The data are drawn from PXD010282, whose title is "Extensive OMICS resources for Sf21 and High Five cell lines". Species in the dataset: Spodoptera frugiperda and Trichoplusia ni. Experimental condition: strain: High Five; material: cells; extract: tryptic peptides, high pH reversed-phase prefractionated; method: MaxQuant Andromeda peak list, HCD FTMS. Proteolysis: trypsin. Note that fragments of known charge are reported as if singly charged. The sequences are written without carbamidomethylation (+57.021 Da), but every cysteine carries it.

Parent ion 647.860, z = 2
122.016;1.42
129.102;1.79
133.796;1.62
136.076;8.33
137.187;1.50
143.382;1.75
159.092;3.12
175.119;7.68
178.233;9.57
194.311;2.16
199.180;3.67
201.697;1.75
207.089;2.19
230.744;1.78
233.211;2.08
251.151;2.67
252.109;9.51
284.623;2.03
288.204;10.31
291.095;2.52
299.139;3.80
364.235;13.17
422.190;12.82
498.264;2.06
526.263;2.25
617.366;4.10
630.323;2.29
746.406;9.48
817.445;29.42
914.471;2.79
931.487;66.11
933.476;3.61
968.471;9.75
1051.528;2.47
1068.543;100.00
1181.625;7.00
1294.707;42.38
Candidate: ILHNAESLELR
Certainty: confident, 99%
Modified residues: none; Theoretical neutral mass: 1293.7041 Da; Explained intensity: 80%; Precursor neutral mass: 1293.705 Da; Order taken from the database: S7-E9
Peak annotations:
122.016;1.42 ?
129.102;1.79 ?
133.796;1.62 ?
136.076;8.33 ?
137.187;1.50 ?
143.382;1.75 ?
159.092;3.12 ?
175.119;7.68 y1
178.233;9.57 ?
194.311;2.16 ?
199.180;3.67 a2
201.697;1.75 ?
207.089;2.19 ?
230.744;1.78 ?
233.211;2.08 ?
251.151;2.67 LH internal
252.109;9.51 HN internal
284.623;2.03 ?
288.204;10.31 y2
291.095;2.52 ?
299.139;3.80 ?
364.235;13.17 b3
422.190;12.82 ?
498.264;2.06 ?
526.263;2.25 y9-NH3++
617.366;4.10 y5
630.323;2.29 ?
746.406;9.48 y6
817.445;29.42 y7
914.471;2.79 y8-NH3
931.487;66.11 y8
933.476;3.61 ?
968.471;9.75 ?
1051.528;2.47 y9-NH3
1068.543;100.00 y9
1181.625;7.00 y10
1294.707;42.38 prec